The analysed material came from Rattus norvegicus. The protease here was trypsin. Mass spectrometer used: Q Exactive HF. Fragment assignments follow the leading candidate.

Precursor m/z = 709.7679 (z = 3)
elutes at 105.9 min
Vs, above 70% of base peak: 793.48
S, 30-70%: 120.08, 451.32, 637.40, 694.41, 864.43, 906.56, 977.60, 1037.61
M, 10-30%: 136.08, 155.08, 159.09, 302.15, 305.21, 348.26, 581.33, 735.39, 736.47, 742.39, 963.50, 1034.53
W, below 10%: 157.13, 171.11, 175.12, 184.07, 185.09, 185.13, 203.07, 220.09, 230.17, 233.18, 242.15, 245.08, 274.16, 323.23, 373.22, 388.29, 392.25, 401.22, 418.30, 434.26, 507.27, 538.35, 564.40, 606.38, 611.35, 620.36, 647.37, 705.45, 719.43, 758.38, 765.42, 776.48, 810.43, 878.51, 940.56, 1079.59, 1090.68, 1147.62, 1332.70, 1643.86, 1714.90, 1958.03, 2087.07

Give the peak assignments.
  451.32 y1
  637.40 y2
  736.47 y3
  940.56 y5
  1037.61 y6
  434.26 b1
  581.33 b2
  694.41 b3
  793.48 b4
  906.56 b5
  977.60 b6
  1090.68 b7
  155.08 int PG
  157.13 int LA-CO
  185.13 int LA
  302.15 int PGF
  401.22 int PGFV
  120.08 F immonium
  159.09 W immonium
  305.21 intact tag

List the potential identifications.
[+304.2071]-EFLVLALPGFVWK[+304.2071] - 99%

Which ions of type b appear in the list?
b1, b2, b3, b4, b5, b6 and b7.

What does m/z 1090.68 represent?
m/z 1090.68 is b7: the first 7 residues (EFLVLAL), charge 1+.

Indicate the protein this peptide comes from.
E3 ubiquitin-protein ligase HECTD3 (Hectd3, F1LVZ9), residues 613 to 625.

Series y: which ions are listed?
y1, y2, y3, y5 and y6.